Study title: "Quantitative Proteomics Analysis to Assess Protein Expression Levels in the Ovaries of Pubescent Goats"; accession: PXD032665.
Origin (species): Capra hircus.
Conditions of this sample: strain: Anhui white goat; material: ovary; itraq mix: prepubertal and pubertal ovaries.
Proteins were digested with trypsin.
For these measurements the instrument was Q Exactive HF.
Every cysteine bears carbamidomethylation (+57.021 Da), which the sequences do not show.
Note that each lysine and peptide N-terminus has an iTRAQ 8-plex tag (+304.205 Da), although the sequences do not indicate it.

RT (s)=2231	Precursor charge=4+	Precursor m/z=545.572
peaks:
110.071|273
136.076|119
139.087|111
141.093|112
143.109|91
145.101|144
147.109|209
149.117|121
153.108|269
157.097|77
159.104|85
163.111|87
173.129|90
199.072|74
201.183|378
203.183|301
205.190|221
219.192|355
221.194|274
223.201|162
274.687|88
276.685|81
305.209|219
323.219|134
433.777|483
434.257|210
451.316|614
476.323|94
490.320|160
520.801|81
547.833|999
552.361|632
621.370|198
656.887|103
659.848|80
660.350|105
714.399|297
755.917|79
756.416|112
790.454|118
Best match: EKIDFADTVTK
Est. probability: 0.99
Alternatives: none close
Elemental formula: C77[13C]21H163N22[15N]3O29; Theoretical neutral mass: 2178.2664 Da; Bonds covered: 9 of 10; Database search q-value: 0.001; Measured neutral mass: 2178.259 Da; Residues whose order the peaks leave open: T8-V9
Ions assigned: y2^2+ at 276.685; cleaved tag at 305.209; b2^2+ at 433.777; b1 at 434.257; y1 at 451.316; b3^2+ at 490.320; b4^2+ at 547.833; y2 at 552.361; b5^2+ at 621.370; b6^2+ at 656.887; b7^2+ at 714.399; b8-H2O^2+ at 755.917; b8-NH3^2+ at 756.416